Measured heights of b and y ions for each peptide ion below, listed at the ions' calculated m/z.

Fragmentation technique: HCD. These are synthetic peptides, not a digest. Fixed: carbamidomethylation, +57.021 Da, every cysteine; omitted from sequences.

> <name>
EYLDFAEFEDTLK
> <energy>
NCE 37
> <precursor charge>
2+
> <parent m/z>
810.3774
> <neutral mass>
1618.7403
       mz INTENSITY assignment
-----------------------------
  147.113        43      y(1)
  260.197        33      y(2)
  293.113       100      b(2)
  361.245        63      y(3)
  476.271        60      y(4)
  605.314        40      y(5)
  752.383        68      y(6)
  881.425        50      y(7)
  952.462        77      y(8)
 1099.531        39      y(9)
 1214.558        41     y(10)
 1327.642        17     y(11)

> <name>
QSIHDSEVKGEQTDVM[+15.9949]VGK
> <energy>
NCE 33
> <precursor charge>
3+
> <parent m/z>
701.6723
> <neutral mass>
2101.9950
       mz INTENSITY assignment
-----------------------------
  147.113        31      y(1)
  204.134       100      y(2)
  216.098        29      b(2)
  303.203        54      y(3)
  329.182        20      b(3)
  450.238        35      y(4)
  466.241        10      b(4)
  541.267         3   b(10)++
  549.307        38      y(5)
  581.268        10      b(5)
  604.303        37   y(11)++
  605.789        14   b(11)++
  653.837        26   y(12)++
  664.333        19      y(6)
  669.818         3   b(12)++
  720.342         3   b(13)++
  761.875        26   y(14)++
  765.381        46      y(7)
  777.855        18   b(14)++
  797.342        28      b(7)
  819.388        68   y(15)++
  827.389        10   b(15)++
  887.917        58   y(16)++
  893.440        30      y(8)
  896.411        40      b(8)
  900.907         7   b(16)++
  944.459        13   y(17)++
 1022.482        10      y(9)
 1079.504        70     y(10)
 1207.599        10     y(11)

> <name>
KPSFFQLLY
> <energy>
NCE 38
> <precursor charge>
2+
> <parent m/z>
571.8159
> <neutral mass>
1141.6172
       mz INTENSITY assignment
-----------------------------
  182.081        70      y(1)
  226.155        12      b(2)
  295.165        26      y(2)
  304.166         3    b(5)++
  313.187         4      b(3)
  368.195         7    b(6)++
  424.737         1    b(7)++
  460.255        28      b(4)
  607.324        53      b(5)
  735.382        98      b(6)
  830.445        12      y(6)
  848.466       100      b(7)
  961.551        12      b(8)

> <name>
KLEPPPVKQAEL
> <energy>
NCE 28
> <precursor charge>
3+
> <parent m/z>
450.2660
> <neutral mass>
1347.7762
       mz INTENSITY assignment
-----------------------------
  132.102        74      y(1)
  234.644         1    b(4)++
  242.186         7      b(2)
  261.145         2      y(2)
  283.171        14    b(5)++
  331.697         6    b(6)++
  371.229        57      b(3)
  392.732         4    y(7)++
  441.258         2    y(8)++
  445.279         2    b(8)++
  460.240         2      y(4)
  468.282       100      b(4)
  489.785         3    y(9)++
  509.308         9    b(9)++
  544.827        26   b(10)++
  565.334        30      b(5)
  588.335        22      y(5)
  609.348        45   b(11)++
  662.387         1      b(6)
  687.404        14      y(6)
  761.456        25      b(7)
  784.456        30      y(7)
  881.509         1      y(8)
  889.551         4      b(8)

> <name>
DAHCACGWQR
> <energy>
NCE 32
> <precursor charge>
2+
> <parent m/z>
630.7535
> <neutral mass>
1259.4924
       mz INTENSITY assignment
-----------------------------
  175.119        20      y(1)
  303.178         9      y(2)
  324.130        41      b(3)
  484.161         7      b(4)
  537.721        86    y(8)++
  546.278        15      y(4)
  573.240        10    y(9)++
  706.309        21      y(5)
  772.250         9      b(7)
  777.346        46      y(6)
  937.377       100      y(7)
 1074.436         7      y(8)

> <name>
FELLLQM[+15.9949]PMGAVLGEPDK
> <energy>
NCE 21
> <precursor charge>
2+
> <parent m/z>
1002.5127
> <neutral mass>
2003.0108
       mz INTENSITY assignment
-----------------------------
  147.113         2      y(1)
  277.118         8      b(2)
  359.193        52      y(3)
  390.202        28      b(3)
  488.235         5      y(4)
  503.286        33      b(4)
  545.257        23      y(5)
  557.284         2   y(11)++
  616.370        27      b(5)
  658.341        17      y(6)
  694.831        12   y(13)++
  744.429        28      b(6)
  751.373        14   y(14)++
  757.409         8      y(7)
  807.915        28   y(15)++
  828.446         3      y(8)
  864.457        34   y(16)++
  885.468        10      y(9)
  891.464        49      b(7)
 1016.508         4     y(10)
 1113.561       100     y(11)
 1119.558         6      b(9)
 1247.616         6     b(11)
 1260.596        52     y(12)
 1346.685        13     b(12)
 1388.655        51     y(13)
 1459.769        18     b(13)
 1501.739        33     y(14)
 1516.790         4     b(14)
 1614.823         5     y(15)
 1645.833        32     b(15)
 1727.907         2     y(16)

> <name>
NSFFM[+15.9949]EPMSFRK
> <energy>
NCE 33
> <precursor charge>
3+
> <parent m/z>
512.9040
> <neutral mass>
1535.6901
       mz INTENSITY assignment
-----------------------------
  147.113        21      y(1)
  202.082        18      b(2)
  269.161         2    y(4)++
  303.214         3      y(2)
  349.151         8      b(3)
  383.207        27    y(6)++
  447.729         3    y(7)++
  450.282         8      y(3)
  496.219         3      b(4)
  521.246        25    y(8)++
  537.314        41      y(4)
  594.781        53    y(9)++
  711.831         8   y(11)++
  765.408       100      y(6)
  772.297         2      b(6)
  894.450        30      y(7)
 1041.486        11      y(8)
 1188.554         2      y(9)